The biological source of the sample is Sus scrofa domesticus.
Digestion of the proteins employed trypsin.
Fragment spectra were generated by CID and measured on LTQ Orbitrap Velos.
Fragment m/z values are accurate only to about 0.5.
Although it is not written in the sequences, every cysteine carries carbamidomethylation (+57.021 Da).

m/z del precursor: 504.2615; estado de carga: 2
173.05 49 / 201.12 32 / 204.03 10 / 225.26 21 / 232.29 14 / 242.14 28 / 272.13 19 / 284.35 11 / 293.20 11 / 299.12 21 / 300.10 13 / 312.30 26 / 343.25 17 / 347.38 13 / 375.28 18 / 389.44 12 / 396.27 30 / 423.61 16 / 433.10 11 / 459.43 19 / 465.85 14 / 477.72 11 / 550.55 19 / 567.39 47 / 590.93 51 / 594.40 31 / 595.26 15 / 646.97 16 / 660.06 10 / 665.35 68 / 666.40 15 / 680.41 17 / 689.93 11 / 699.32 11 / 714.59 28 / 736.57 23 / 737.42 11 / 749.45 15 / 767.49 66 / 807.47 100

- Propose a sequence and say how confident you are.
  SLAAADFQGK (confident)

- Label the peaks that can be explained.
  204.03 → y2
594.40 → y5
665.35 → y6
807.47 → y8
201.12 → b2
272.13 → b3
343.25 → b4
396.27 → b5-H2O
173.05 → a2
595.26 → y5 isotope
666.40 → y6 isotope

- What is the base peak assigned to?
  The peak at m/z 807.47 is y8: the last 8 residues (AAADFQGK), charge 1+.